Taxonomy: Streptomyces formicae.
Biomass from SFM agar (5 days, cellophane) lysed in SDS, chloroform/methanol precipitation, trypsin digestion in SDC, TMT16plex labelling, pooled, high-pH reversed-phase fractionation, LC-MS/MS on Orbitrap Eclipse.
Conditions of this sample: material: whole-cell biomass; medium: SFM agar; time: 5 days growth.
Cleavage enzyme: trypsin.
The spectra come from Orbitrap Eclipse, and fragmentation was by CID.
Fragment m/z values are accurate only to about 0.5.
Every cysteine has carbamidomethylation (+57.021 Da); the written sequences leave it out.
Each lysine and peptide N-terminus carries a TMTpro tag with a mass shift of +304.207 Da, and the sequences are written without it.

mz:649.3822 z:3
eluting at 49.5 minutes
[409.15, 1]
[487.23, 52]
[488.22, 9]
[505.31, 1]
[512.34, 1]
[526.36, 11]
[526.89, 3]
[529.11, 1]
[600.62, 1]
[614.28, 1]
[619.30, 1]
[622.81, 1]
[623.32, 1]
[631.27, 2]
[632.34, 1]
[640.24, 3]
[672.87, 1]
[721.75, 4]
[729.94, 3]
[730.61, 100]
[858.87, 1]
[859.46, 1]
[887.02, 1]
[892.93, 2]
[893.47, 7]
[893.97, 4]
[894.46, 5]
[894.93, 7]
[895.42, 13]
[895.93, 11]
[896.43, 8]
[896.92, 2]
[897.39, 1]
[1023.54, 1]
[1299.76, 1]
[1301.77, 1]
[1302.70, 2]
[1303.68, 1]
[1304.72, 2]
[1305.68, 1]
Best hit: TVNKPPVDPASGR
Probability: 99%
Modified residues: only the fixed ones | Elemental formula: C73[13C]14H146N20[15N]4O25 | Error: +0.3 ppm | Intensity explained: 67% | Bonds covered: 2 of 12 | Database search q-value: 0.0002 | Protein: Glutathione hydrolase proenzyme (KY5_6696, A0A291QJS0) | Location: 236-248 | Species: Streptomyces formicae | Order not shown by the fragments: T1-K4, P5-D8, P9-R13
Matched peaks:
487.23 y5
895.42 y9
526.36 b4 2+
730.61 b8 2+
488.22 y5 iso1